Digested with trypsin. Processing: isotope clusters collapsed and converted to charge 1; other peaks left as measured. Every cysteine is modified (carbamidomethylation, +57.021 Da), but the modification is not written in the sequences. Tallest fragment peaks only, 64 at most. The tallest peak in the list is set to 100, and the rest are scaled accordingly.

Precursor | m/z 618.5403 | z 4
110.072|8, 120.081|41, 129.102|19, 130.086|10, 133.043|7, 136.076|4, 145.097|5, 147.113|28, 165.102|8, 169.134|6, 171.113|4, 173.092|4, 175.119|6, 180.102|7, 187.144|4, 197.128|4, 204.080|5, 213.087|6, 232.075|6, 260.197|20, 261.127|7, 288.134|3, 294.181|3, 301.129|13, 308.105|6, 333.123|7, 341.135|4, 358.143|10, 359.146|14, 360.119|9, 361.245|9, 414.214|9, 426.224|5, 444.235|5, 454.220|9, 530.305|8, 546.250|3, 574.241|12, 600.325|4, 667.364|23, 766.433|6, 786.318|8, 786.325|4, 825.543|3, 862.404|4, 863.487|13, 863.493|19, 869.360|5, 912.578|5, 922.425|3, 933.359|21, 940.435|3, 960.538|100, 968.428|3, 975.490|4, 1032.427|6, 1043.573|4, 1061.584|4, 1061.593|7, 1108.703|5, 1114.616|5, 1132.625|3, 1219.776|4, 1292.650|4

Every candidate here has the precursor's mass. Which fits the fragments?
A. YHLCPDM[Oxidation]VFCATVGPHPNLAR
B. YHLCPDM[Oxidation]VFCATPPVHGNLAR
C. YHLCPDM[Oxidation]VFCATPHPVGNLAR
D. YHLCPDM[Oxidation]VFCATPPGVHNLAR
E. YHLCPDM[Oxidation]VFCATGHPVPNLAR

B; YHLCPDM[Oxidation]VFCATPPVHGNLAR.

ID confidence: very high, 99%
Assignments:
110.072,immonium H
120.081,immonium F
133.043,immonium C(cam)
136.076,immonium Y
145.097,internal AT-28
169.134,internal PV-28
173.092,internal AT
175.119,y1
197.128,internal PV
204.080,internal CA-28
213.087,internal PD
232.075,internal CA
294.181,internal PPV
301.129,b2
308.105,internal FC
333.123,internal CAT
414.214,b3
530.305,y5
546.250,a4
574.241,b4
667.364,y6
766.433,y7
786.325,b6
863.487,y8
869.360,b7-64
933.359,b7
960.538,y9
968.428,b8-64
1032.427,b8
1043.573,y10-18
1061.584,y10
1114.616,y11-18
1132.625,y11
1292.650,y12